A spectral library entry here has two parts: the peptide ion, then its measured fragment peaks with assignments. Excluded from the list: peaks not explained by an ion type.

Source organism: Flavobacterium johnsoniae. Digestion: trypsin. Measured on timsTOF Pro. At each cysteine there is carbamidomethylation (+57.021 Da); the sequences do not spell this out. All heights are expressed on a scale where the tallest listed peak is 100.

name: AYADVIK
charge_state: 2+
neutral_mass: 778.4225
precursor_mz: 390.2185
mzs: [242.184, 260.196, 286.139, 328.186, 350.135, 457.270, 474.296, 545.328, 708.394]
intensities: [1.9, 23.5, 13.8, 2.6, 25.4, 3.0, 11.3, 100.0, 10.7]
ion: ["y2-H2O", "y2", "internal ADV", "internal DVI", "internal YAD", "y4-NH3", "y4", "y5", "y6"]
Chance of being right: 95%